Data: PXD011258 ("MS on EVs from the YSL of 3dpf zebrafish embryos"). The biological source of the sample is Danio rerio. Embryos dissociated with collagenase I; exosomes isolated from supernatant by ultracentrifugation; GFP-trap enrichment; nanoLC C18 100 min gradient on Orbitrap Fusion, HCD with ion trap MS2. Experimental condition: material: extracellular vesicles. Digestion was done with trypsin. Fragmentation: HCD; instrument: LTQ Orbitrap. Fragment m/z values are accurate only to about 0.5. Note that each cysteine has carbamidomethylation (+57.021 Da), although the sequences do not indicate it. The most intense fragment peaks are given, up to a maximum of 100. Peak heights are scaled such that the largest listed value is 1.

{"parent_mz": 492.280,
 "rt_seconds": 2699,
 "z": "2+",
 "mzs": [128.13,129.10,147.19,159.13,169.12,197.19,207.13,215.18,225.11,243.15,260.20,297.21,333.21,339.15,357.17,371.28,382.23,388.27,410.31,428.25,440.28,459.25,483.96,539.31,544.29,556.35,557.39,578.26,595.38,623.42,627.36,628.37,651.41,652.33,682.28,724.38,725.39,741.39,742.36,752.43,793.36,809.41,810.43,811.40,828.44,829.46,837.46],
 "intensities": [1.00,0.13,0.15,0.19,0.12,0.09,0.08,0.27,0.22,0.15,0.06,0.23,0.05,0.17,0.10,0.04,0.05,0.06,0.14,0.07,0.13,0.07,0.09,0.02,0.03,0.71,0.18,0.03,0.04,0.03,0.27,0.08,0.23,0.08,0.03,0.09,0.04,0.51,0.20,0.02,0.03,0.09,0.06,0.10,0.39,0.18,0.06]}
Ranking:
* (+42.01)-ISNAPAQIK | moderate, 80%
Assignments: 128.13 -> a1+ | 147.19 -> y1+ | 215.18 -> a2+ | 225.11 -> b2-H2O+ | 243.15 -> b2+ | 260.20 -> y2+ | 339.15 -> b3-H2O+ | 357.17 -> b3+ | 388.27 -> y3+ | 428.25 -> b4+ | 459.25 -> y4+ | 539.31 -> y5-NH3+ | 556.35 -> y5+ | 557.39 -> y5+ isotope | 578.26 -> b6-H2O+ | 627.36 -> y6+ | 628.37 -> y6+ isotope | 724.38 -> b7+ | 725.39 -> b7+ isotope | 741.39 -> y7+ | 742.36 -> y7+ isotope | 809.41 -> a8+ | 811.40 -> y8-NH3+ | 828.44 -> y8+ | 829.46 -> y8+ isotope | 837.46 -> b8+